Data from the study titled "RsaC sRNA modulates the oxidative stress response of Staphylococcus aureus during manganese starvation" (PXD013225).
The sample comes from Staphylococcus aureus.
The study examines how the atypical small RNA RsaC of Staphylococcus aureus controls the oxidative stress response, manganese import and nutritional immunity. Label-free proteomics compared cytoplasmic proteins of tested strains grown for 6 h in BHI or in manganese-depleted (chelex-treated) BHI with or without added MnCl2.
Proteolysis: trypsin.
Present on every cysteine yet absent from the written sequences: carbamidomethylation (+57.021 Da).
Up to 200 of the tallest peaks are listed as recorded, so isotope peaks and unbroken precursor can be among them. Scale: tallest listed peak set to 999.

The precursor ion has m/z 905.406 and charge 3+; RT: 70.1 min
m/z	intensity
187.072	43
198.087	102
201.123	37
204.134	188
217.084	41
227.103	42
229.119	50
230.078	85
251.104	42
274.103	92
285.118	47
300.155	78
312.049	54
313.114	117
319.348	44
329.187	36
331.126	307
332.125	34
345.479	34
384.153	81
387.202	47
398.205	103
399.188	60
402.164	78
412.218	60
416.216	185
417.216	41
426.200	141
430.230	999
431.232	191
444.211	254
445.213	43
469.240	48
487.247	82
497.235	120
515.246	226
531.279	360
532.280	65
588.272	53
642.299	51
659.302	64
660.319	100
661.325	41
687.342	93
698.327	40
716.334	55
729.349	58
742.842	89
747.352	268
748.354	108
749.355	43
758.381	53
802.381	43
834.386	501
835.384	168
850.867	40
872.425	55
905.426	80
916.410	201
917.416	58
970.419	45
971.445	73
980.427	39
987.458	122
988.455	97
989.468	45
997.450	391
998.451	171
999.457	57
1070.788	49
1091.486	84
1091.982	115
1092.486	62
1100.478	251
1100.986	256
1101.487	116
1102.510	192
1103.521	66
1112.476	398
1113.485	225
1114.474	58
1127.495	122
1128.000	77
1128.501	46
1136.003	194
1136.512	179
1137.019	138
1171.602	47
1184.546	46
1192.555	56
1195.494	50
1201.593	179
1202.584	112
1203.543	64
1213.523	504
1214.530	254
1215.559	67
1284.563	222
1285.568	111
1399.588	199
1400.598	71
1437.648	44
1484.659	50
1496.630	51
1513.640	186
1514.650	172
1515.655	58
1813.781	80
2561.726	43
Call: GSADLAGSNKSNVNDATDYSSETPEGK, 99%
PTMs: none; Calculated mass: 2713.1951 Da; Matched intensity: 83%; Bond coverage: 19 of 26; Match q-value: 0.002; Source protein: Transketolase (tkt, P66962)
Annotation:
187.072	int. AD
198.087	b3-H2O
201.123	int. DL-CO
204.134	y2
217.084	int. TD
227.103	int. PE
229.119	int. DL
230.078	int. ND
251.104	int. YS
274.103	int. SAD
300.155	int. ADL
313.114	b4-H2O
331.126	b4
387.202	int. GSNK
402.164	int. NDAT
412.218	y4-H2O
416.216	a5
417.216	a5 iso1
426.200	b5-H2O
430.230	y4
431.232	y4 iso1
444.211	b5
445.213	b5 iso1
497.235	b6-H2O
515.246	b6
531.279	y5
532.280	y5 iso1
659.302	b8
660.319	y6
661.325	y6 iso1
729.349	y7-H2O
742.842	b16-NH3(2+)
747.352	y7
748.354	y7 iso1
749.355	y7 iso2
834.386	y8
835.384	y8 iso1
850.867	b18-NH3(2+)
971.445	y18(2+)
980.427	y9-NH3
997.450	y9
998.451	y9 iso1
999.457	y9 iso2
1091.486	y21-H2O(2+)
1091.982	y21-H2O(2+) iso1
1092.486	y21-H2O(2+) iso2
1100.478	y21(2+)
1100.986	y21(2+) iso1
1101.487	y21(2+) iso2
1102.510	b12
1103.521	b12 iso1
1112.476	y10
1113.485	y10 iso1
1127.495	y22-NH3(2+)
1128.000	y22-NH3(2+) iso1
1128.501	y22-NH3(2+) iso2
1136.003	y22(2+)
1136.512	y22(2+) iso1
1137.019	y22(2+) iso2
1184.546	b13-NH3
1192.555	y23(2+)
1201.593	b13
1213.523	y11
1214.530	y11 iso1
1284.563	y12
1285.568	y12 iso1
1399.588	y13
1400.598	y13 iso1
1484.659	b16-NH3
1513.640	y14
1514.650	y14 iso1
1515.655	y14 iso2
1813.781	y17